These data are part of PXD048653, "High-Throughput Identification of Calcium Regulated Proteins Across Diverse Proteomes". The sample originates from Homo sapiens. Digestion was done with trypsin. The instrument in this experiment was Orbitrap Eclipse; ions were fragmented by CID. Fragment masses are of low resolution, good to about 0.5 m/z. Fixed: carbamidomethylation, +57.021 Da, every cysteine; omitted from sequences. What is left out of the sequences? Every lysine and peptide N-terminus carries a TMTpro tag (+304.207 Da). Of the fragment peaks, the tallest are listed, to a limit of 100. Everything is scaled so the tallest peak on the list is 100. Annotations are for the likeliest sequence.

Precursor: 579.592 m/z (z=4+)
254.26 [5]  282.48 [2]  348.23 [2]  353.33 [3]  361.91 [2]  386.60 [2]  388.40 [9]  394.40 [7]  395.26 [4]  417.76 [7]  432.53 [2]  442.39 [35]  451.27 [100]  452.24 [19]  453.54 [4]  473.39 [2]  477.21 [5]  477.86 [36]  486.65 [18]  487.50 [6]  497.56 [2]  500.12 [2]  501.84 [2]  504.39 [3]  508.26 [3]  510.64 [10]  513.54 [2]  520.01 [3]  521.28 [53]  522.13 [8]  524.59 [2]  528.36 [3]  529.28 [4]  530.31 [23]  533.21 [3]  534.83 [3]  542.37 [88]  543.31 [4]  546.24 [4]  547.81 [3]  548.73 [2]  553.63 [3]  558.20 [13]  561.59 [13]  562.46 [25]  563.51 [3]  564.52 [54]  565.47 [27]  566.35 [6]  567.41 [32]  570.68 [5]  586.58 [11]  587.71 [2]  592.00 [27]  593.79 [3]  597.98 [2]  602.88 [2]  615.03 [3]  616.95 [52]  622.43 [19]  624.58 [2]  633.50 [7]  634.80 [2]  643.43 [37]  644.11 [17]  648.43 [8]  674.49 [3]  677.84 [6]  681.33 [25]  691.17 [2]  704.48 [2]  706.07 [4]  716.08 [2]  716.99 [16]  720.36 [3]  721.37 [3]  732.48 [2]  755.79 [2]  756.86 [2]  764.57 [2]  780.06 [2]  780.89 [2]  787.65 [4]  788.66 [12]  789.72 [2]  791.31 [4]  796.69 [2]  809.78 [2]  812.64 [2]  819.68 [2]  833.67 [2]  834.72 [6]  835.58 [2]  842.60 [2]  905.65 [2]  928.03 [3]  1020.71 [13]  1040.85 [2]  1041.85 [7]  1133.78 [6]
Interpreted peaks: y1 = 451.27, y4++ = 542.37, b8++ = 616.95, y3++ = 477.86, y2++ = 442.39, b7++ = 567.41, y5++ = 592.00, b9++ = 681.33, y1 13C = 452.24, b10++ = 716.99, b6 = 1020.71, b7-H2O++ = 558.20, b6++ = 510.64, y6++ = 648.43, y7++ = 706.07, b3 = 721.37
Best candidate: WDDIADLVEAKK 99%
Modified residues: only the fixed ones; Matched intensity: 47%; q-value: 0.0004; Organism: Homo sapiens; Neutral mass: 2314.339 Da; Order not shown by the fragments: W1-D3, I4-A5